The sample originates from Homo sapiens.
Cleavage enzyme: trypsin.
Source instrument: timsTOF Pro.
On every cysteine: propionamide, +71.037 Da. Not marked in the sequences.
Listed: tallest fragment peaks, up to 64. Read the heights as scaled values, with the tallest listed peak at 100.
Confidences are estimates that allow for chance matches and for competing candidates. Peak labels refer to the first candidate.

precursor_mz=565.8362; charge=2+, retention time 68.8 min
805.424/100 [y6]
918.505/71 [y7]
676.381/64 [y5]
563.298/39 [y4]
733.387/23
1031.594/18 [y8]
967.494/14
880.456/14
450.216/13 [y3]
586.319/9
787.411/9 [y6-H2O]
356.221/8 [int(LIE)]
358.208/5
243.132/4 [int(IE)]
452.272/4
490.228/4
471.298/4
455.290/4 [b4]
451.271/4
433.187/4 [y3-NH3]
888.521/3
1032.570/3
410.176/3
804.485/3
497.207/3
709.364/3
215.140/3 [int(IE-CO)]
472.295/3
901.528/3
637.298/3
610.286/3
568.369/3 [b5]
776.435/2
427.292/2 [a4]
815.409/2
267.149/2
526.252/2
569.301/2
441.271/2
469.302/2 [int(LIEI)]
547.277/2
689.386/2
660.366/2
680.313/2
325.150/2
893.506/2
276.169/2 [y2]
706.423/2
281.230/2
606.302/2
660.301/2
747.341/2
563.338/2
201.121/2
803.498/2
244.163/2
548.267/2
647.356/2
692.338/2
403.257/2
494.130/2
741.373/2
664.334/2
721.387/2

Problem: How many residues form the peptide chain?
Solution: Peptide length = 9 residues.

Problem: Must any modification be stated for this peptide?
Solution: Negative.

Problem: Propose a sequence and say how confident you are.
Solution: VLIEILCTR, confident, 99%